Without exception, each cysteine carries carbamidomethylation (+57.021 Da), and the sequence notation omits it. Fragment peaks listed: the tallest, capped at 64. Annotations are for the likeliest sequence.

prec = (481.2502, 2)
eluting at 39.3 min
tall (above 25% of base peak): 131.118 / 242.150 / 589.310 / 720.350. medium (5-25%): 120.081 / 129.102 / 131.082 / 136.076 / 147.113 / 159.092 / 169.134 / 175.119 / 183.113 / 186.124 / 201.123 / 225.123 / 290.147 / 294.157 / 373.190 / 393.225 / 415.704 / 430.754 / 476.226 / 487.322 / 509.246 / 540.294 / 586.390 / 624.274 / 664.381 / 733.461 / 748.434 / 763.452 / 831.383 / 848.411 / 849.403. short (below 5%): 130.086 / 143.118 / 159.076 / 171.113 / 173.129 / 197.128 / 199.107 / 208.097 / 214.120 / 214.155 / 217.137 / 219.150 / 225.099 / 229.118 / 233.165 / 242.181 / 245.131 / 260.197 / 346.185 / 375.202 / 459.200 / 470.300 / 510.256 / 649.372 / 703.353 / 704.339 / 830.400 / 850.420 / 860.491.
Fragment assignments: y1 at 175.119, y2 at 290.147, y3 at 476.226, y4 at 589.310, y5 at 720.350, y6 at 848.411, b2 at 242.150, b3 at 373.190, y3-17 at 459.200, y6-18 at 830.400, y6-17 at 831.383, y6-18^2 at 415.704, b2-17 at 225.123, a2 at 214.155, internal-ML-28 at 217.137, internal-ML at 245.131, immonium W at 159.092
Candidates, best first:
  IQMLWDR (0.99)
Formula: C43H68N12O11S; Share of listed intensity explained: 52%; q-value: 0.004; Organism: Scophthalmus maximus; Measured neutral mass: 960.486 Da; Peptide ends: one end was not made by the enzyme; Order taken from the database: none

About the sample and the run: Organism(s): Scophthalmus maximus. Liver homogenised in sucrose buffer, lipid droplets purified by ultracentrifugation and washing, proteins extracted; 4D label-free LC-MS/MS on Q Exactive HF. The sample: material: liver lipid droplets; time: 48 hours post-injection; treatment: PBS injection (control). The enzyme used for digestion was trypsin. The fragmentation method was HCD, and the measurements were made on Q Exactive HF.